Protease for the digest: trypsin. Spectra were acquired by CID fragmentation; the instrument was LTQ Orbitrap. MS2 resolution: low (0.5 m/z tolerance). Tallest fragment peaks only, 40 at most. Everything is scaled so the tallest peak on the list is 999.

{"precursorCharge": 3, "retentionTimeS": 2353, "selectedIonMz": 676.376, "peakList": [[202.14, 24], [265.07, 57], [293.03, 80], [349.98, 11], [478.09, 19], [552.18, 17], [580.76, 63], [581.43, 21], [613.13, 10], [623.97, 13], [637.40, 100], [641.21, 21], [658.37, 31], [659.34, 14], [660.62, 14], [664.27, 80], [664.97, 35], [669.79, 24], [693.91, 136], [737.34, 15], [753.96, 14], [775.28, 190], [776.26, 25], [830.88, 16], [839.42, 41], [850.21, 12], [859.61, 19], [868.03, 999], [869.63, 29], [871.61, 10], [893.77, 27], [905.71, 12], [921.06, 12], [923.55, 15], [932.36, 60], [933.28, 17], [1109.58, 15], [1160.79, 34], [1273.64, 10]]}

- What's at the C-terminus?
  It is lysine (K).

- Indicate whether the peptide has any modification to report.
  No, there is none to report.

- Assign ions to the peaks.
  y11 (1160.79), y11++ (580.76), y12++ (637.40), y13++ (693.91), y14++ (775.28), y16++ (868.03), b2 (293.03), b5 (641.21), a2 (265.07)

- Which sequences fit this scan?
  YEGQYLLGTSFARPIIAK, very high, 99%

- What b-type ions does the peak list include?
  b2 and b5.

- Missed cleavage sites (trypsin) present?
  Zero.